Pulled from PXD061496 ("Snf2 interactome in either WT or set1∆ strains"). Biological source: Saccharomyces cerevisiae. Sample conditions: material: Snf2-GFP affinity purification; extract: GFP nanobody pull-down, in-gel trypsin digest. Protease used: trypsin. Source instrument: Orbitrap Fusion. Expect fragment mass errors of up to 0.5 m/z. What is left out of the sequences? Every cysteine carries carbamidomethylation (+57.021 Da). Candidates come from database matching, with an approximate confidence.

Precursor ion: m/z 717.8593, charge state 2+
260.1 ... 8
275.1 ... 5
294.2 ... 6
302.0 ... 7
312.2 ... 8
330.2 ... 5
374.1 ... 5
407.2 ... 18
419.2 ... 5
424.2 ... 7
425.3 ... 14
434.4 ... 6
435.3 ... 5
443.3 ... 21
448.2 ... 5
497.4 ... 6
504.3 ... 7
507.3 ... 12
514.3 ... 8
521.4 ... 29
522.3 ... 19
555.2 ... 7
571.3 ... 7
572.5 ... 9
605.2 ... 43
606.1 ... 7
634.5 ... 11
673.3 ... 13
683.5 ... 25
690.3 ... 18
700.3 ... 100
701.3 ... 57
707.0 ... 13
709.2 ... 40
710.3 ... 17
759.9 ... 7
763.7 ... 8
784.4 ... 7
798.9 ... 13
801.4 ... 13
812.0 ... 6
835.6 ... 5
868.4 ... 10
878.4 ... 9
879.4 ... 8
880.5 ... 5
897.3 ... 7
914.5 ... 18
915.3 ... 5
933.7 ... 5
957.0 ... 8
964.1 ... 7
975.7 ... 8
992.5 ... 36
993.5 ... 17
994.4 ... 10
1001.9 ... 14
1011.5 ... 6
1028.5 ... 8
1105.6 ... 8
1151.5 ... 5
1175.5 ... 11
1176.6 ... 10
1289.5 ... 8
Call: [Formyl]-VDSLNDEINFLK
Confidence in the match: tentative
Not ruled out: VDS[Formyl]LNDEINFLK (doubtful)
Fragment annotation, taking the likeliest candidate:
260.1 ... 8 y2
275.1 ... 5 unassigned
294.2 ... 6 unassigned
302.0 ... 7 unassigned
312.2 ... 8 b3-H2O
330.2 ... 5 b3
374.1 ... 5 unassigned
407.2 ... 18 y3
419.2 ... 5 unassigned
424.2 ... 7 unassigned
425.3 ... 14 b4-H2O
434.4 ... 6 unassigned
435.3 ... 5 unassigned
443.3 ... 21 b4
448.2 ... 5 unassigned
497.4 ... 6 unassigned
504.3 ... 7 y4-NH3
507.3 ... 12 unassigned
514.3 ... 8 unassigned
521.4 ... 29 y4
522.3 ... 19 unassigned
555.2 ... 7 unassigned
571.3 ... 7 unassigned
572.5 ... 9 unassigned
605.2 ... 43 unassigned
606.1 ... 7 unassigned
634.5 ... 11 y5
673.3 ... 13 unassigned
683.5 ... 25 unassigned
690.3 ... 18 unassigned
700.3 ... 100 unassigned
701.3 ... 57 unassigned
707.0 ... 13 unassigned
709.2 ... 40 parent-H2O++
710.3 ... 17 unassigned
759.9 ... 7 unassigned
763.7 ... 8 y6
784.4 ... 7 b7-NH3
798.9 ... 13 unassigned
801.4 ... 13 b7
812.0 ... 6 unassigned
835.6 ... 5 unassigned
868.4 ... 10 unassigned
878.4 ... 9 y7
879.4 ... 8 unassigned
880.5 ... 5 unassigned
897.3 ... 7 unassigned
914.5 ... 18 b8
915.3 ... 5 unassigned
933.7 ... 5 unassigned
957.0 ... 8 unassigned
964.1 ... 7 unassigned
975.7 ... 8 y8-NH3
992.5 ... 36 y8
993.5 ... 17 y8 isotope
994.4 ... 10 unassigned
1001.9 ... 14 unassigned
1011.5 ... 6 b9-NH3
1028.5 ... 8 b9
1105.6 ... 8 y9
1151.5 ... 5 unassigned
1175.5 ... 11 b10
1176.6 ... 10 b10 isotope
1289.5 ... 8 unassigned